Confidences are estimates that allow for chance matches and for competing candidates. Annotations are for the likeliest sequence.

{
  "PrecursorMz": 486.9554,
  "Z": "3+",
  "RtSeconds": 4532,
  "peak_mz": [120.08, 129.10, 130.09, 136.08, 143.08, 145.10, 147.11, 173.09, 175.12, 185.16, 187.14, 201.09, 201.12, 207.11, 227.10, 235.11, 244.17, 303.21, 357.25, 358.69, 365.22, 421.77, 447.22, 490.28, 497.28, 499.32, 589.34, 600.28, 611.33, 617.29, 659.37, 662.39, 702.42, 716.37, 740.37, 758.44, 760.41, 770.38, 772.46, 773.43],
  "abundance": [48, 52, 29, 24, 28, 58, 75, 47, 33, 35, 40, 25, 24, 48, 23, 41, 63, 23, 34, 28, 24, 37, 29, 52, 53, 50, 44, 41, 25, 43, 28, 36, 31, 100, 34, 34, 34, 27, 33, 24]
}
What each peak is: 147.11 (y1), 244.17 (y2), 589.34 (y5), 702.42 (y6), 129.10 (y1-H2O), 130.09 (y1-NH3), 235.11 (a2), 120.08 (imm(F))
Peptide: DFRKPLILMTPK
Est. probability: 90%
PTMs: none | Calculated mass: 1457.8428 Da | Error: +1.0 ppm | Intensity explained: 25% | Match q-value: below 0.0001 | Observed mass: 1457.844 Da | Stretches of unproven order: D1-L6, L8-T10

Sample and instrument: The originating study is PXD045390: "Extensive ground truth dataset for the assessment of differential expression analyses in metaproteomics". The proteins had been digested by trypsin. Run on Orbitrap Exploris 480, fragmented with HCD.